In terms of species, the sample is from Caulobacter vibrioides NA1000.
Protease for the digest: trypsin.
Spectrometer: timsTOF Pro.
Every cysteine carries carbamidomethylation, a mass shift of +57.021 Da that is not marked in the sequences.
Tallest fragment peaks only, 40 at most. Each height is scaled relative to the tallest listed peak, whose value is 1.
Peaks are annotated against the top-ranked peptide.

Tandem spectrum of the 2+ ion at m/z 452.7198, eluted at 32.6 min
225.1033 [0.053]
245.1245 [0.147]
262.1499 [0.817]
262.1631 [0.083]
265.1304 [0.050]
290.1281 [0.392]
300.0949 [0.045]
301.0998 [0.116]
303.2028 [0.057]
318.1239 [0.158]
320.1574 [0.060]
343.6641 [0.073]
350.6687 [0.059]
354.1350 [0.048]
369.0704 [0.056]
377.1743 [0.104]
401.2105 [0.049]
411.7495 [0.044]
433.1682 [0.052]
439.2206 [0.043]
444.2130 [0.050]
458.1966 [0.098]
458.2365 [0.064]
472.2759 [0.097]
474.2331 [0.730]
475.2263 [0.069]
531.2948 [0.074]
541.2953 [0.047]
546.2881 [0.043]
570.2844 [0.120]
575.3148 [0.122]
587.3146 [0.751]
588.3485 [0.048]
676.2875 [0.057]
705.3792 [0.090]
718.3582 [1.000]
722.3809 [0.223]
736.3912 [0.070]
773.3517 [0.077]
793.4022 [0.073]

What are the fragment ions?
262.1499: y2
377.1743: y3
474.2331: y4
587.3146: y5
718.3582: y6
318.1239: b2
245.1245: y2-NH3
570.2844: y5-NH3
290.1281: a2
444.2130: precursor-NH3++

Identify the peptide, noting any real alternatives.
WMIPDSR 0.99